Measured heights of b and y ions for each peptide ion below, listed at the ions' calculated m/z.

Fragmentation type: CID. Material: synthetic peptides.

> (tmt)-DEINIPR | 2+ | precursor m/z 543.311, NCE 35
175.119 100 [y1]
272.172 210 [y2]
345.197 400 [b1]
371.216 20 [y6 2+]
385.256 110 [y3]
474.240 509 [b2]
499.299 170 [y4]
587.324 200 [b3]
612.383 509 [y5]
701.367 999 [b4]
741.425 539 [y6]
814.451 879 [b5]
911.504 110 [b6]

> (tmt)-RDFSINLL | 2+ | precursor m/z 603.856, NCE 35
245.186 30 [y2]
359.229 40 [y3]
368.203 40 [b4 2+]
386.271 30 [b1]
424.745 60 [b5 2+]
472.313 80 [y4]
481.766 999 [b6 2+]
501.298 190 [b2]
538.309 589 [b7 2+]
559.345 20 [y5]
648.367 20 [b3]
706.413 30 [y6]
735.399 30 [b4]
821.440 20 [y7]
848.483 80 [b5]
962.526 220 [b6]
1075.610 20 [b7]

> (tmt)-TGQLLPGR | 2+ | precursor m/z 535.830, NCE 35
175.119 100 [y1]
232.140 10 [y2]
329.193 320 [y3]
331.218 100 [b1]
388.239 40 [b2]
442.277 100 [y4]
516.298 160 [b3]
555.361 100 [y5]
629.382 420 [b4]
683.420 40 [y6]
740.441 210 [y7]
742.466 999 [b5]
896.540 160 [b7]

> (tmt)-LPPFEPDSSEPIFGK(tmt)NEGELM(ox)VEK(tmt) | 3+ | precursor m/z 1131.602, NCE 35
343.254 66 [b1]
376.276 16 [y1]
813.471 98 [b5]
854.471 33 [y11 2+]
864.506 16 [y5]
928.005 16 [y12 2+]
984.547 16 [y13 2+]
993.549 16 [y6]
1025.551 115 [b7]
1033.074 131 [y14 2+]
1050.570 66 [y7]
1097.595 33 [y15 2+]
1107.596 33 [b16 2+]
1112.583 33 [b8]
1172.117 66 [b17 2+]
1179.613 16 [y8]
1184.627 180 [y17 2+]
1265.149 49 [b19 2+]
1290.667 229 [y19 2+]
1321.691 33 [b20 2+]
1328.657 66 [b10]
1395.209 16 [b21 2+]
1428.723 33 [y21 2+]
1444.743 49 [b22 2+]
1477.249 82 [y22 2+]
1509.265 82 [b23 2+]
1525.775 999 [y23 2+]
1538.794 33 [b12]

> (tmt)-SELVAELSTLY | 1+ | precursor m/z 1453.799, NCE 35
446.245 210 [b2]
559.329 368 [b3]
596.329 18 [y5]
658.397 561 [b4]
729.434 421 [b5]
858.477 999 [b6]
971.561 876 [b7]
1058.593 508 [b8]
1159.641 210 [b9]
1272.725 245 [b10]

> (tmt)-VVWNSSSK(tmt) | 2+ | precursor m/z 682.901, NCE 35
329.239 679 [b1]
376.276 220 [y1]
428.307 659 [b2]
463.308 150 [y2]
550.340 210 [y3]
614.386 280 [b3]
637.372 390 [y4]
728.429 230 [b4]
751.415 549 [y5]
815.461 120 [b5]
902.493 90 [b6]
937.494 999 [y6]
989.525 60 [b7]
1036.562 929 [y7]

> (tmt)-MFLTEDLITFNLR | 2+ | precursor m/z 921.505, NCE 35
361.211 261 [b1]
402.246 43 [y3]
508.279 348 [b2]
549.314 65 [y4]
621.363 326 [b3]
650.362 174 [y5]
667.869 22 [y11 2+]
722.411 152 [b4]
741.404 22 [y12 2+]
763.446 152 [y6]
851.453 195 [b5]
876.530 999 [y7]
966.480 890 [b6]
991.557 217 [y8]
1079.564 304 [b7]
1120.600 152 [y9]
1192.649 239 [b8]
1221.647 391 [y10]
1293.696 65 [b9]
1334.731 239 [y11]
1481.800 282 [y12]
1554.807 22 [b11]
1667.892 65 [b12]

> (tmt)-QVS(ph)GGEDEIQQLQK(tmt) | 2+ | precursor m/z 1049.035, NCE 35
358.229 240 [b1]
376.276 480 [y1]
457.297 240 [b2]
504.334 280 [y2]
558.335 40 [y7 2+]
615.848 50 [y8 2+]
617.418 190 [y3]
680.370 10 [y9 2+]
681.317 30 [b4]
708.880 20 [y10 2+]
737.391 30 [y11 2+]
738.339 10 [b5]
745.477 230 [y4]
820.890 30 [y12 2+]
867.381 130 [b6]
870.424 350 [y13 2+]
873.536 320 [y5]
982.408 519 [b7]
986.620 999 [y6]
1111.451 80 [b8]
1115.662 729 [y7]
1224.535 120 [b9]
1230.689 290 [y8]
1352.593 100 [b10]
1359.732 50 [y9]
1416.753 80 [y10]
1473.775 539 [y11]
1480.652 50 [b11]
1593.736 90 [b12]
1640.773 50 [y12]
1721.794 110 [b13]
1739.841 70 [y13]

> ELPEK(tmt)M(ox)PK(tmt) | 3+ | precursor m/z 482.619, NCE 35
237.168 272 [y2 2+]
310.686 182 [y3 2+]
376.276 272 [y1]
413.747 272 [b5 2+]
469.229 272 [b4]
489.315 272 [y4 2+]
535.791 91 [b7 2+]
602.362 999 [y6 2+]
620.364 363 [y3]
826.487 363 [b5]

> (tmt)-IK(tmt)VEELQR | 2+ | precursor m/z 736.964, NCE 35
303.178 40 [y2]
343.254 120 [b1]
416.262 470 [y3]
464.815 190 [b4 2+]
529.337 350 [b5 2+]
545.304 669 [y4]
565.840 240 [y7 2+]
585.879 330 [b6 2+]
649.908 999 [b7 2+]
674.347 150 [y5]
700.512 300 [b2]
773.415 220 [y6]
799.581 160 [b3]
928.623 719 [b4]
1057.666 649 [b5]
1130.673 310 [y7]
1170.750 190 [b6]
1298.808 559 [b7]

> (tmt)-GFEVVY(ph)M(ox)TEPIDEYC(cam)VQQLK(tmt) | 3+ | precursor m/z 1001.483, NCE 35
376.276 594 [y1]
489.360 362 [y2]
563.303 72 [b3]
584.323 72 [y7 2+]
617.418 261 [y3]
662.371 101 [b4]
706.358 87 [y9 2+]
745.477 420 [y4]
761.440 290 [b5]
762.900 101 [y10 2+]
811.427 956 [y11 2+]
844.545 304 [y5]
875.948 72 [y12 2+]
926.472 232 [y13 2+]
1004.576 43 [y6]
1121.504 43 [y15 2+]
1151.505 101 [b7]
1167.639 159 [y7]
1171.038 43 [y16 2+]
1220.573 29 [y17 2+]
1252.552 72 [b8]
1285.094 43 [y18 2+]
1296.682 72 [y8]
1358.628 29 [y19 2+]
1381.595 999 [b9]
1411.709 101 [y9]
1591.732 130 [b11]
1621.846 58 [y11]
1706.759 43 [b12]
1835.801 58 [b13]
1998.865 29 [b14]